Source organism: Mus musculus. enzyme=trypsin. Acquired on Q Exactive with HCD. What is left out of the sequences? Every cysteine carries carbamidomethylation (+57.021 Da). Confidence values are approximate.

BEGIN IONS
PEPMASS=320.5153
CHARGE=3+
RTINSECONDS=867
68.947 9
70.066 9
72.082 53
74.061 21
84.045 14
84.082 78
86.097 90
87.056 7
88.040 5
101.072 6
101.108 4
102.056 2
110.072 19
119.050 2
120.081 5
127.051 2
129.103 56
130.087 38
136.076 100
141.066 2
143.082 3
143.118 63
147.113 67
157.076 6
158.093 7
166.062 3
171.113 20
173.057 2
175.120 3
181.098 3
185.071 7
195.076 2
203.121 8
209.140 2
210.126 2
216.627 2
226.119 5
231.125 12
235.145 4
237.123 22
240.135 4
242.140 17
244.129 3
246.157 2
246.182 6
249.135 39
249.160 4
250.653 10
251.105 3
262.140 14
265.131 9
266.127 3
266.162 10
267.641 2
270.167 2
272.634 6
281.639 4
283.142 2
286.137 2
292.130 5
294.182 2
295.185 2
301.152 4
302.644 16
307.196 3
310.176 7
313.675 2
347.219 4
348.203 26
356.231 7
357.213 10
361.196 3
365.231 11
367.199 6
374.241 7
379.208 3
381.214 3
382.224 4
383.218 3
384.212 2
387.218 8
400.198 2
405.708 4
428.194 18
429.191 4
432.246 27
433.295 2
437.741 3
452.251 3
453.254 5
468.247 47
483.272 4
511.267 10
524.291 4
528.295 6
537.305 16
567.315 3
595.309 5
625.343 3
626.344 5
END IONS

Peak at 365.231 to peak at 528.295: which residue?
Delta = 163.064; match: tyrosine (Y) (residue mass 163.063).

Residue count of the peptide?
8 amino acid residues.

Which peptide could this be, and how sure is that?
KHVYLGDK
How sure: 0.99
Also possible: none close

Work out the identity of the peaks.
y1 = 147.113, y1(2+) = 74.061, y2 = 262.140, y4 = 432.246, y4(2+) = 216.627, y5 = 595.309, b2 = 266.162, b3 = 365.231, b4 = 528.295, y1-H2O = 129.103, y1-NH3 = 130.087, y2-H2O = 244.129, y3-H2O = 301.152, b2-NH3 = 249.135, b3-H2O = 347.219, b3-NH3 = 348.203, b4-NH3 = 511.267, a1 = 101.108, int. LG-CO = 143.118, int. LG = 171.113, int. GD = 173.057, int. HVY = 400.198, Imm-V = 72.082, Imm-K-NH3 = 84.082, Imm-L/I = 86.097, Imm-D = 88.040, Imm-H = 110.072, Imm-Y = 136.076

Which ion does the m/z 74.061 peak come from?
The peak at m/z 74.061 belongs to y1(2+), i.e. the last residue (K), charge 2+.

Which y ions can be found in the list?
y1, y2, y4 and y5.

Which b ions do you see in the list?
b2, b3 and b4.

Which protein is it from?
Integrin alpha-5 (Itga5, P11688), residues 667 to 674.